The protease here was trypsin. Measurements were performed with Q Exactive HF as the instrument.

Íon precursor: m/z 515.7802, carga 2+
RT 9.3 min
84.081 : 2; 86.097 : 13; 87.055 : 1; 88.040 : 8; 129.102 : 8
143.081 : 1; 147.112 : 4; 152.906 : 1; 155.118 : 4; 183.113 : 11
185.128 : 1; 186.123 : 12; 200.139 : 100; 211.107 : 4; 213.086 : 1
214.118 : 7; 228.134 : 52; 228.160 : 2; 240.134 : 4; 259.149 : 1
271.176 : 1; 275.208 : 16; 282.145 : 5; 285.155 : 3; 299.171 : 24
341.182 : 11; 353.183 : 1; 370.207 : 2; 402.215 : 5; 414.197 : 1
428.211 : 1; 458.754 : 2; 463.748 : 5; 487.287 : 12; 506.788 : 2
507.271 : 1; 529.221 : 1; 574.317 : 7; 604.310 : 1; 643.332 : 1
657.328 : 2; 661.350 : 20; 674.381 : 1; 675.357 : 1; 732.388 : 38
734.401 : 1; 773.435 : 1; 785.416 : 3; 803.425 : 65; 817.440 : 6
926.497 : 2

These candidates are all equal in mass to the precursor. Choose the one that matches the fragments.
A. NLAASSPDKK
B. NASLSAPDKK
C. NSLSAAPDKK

A
The counts of b and y ions that match are 12 for A, 4 for B and 4 for C.

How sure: 99%
Marked peaks:
- 84.08: K-NH3 immonium
- 86.10: L/I immonium
- 87.06: a1
- 88.04: D immonium
- 129.10: y1-H2O
- 143.08: internal-AA
- 147.11: y1
- 185.13: internal-LA
- 200.14: a2
- 211.11: b2-NH3
- 213.09: internal-PD
- 228.13: b2
- 271.18: a3
- 275.21: y2
- 282.15: b3-NH3
- 299.17: b3
- 341.18: internal-PDK
- 353.18: b4-NH3
- 370.21: b4
- 402.22: y8 2+
- 428.21: internal-SPDK
- 458.75: y9 2+
- 487.29: y4
- 507.27: precursor-NH3 2+
- 574.32: y5
- 661.35: y6
- 732.39: y7
- 785.42: y8-H2O
- 803.43: y8